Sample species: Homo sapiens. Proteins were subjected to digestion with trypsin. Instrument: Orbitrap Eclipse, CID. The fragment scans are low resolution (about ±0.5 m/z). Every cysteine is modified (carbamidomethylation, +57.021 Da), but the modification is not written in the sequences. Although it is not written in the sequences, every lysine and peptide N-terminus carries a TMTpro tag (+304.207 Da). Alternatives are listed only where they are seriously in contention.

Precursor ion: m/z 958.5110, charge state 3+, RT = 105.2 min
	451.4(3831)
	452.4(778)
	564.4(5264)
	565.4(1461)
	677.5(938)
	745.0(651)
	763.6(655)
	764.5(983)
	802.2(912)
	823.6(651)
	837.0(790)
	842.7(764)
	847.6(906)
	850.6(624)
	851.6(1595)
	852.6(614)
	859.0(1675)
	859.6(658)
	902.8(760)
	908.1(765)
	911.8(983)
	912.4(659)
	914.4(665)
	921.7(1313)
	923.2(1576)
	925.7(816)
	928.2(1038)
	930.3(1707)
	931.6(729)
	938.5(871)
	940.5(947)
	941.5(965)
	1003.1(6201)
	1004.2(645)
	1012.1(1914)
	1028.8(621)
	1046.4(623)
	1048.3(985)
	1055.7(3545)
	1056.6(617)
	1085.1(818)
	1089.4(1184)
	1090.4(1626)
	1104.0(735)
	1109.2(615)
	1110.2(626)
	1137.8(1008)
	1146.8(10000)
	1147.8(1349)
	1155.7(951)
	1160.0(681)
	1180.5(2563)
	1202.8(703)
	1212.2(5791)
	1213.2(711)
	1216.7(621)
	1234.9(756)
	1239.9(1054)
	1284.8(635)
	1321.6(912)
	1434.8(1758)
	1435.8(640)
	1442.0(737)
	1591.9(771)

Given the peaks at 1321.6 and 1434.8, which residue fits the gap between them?
The gap comes to 113.2. The residue that fits is leucine or isoleucine (L/I), residue mass 113.1.

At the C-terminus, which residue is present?
Lysine, symbol K.

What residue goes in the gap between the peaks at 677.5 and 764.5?
The difference is 87.0, which corresponds to serine (S), residue mass 87.0.

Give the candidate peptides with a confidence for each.
MEPQDSSLEICVESLSSLLK
How sure: 0.99
Other contenders: -

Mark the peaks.
y1 +K = 451.4; y2 +L = 564.4; y3 +L = 677.5; y4 +S = 764.5; y5 +S = 851.6; y14^2 = 941.5; b9 = 1321.6; b10 +I = 1434.8; b12^2 +CV = 847.6; b15^2 +ESL = 1012.1; b16^2 +S = 1055.7; b19^2 +SLL = 1212.2; b15-H2O^2 = 1003.1; b18-H2O^2 = 1146.8; y1 iso1 = 452.4; y5 iso1 = 852.6; b10 iso1 = 1435.8

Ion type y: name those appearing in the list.
y1, y2, y3, y4, y5 and y14.

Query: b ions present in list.
b9, b10, b12, b15, b16 and b19.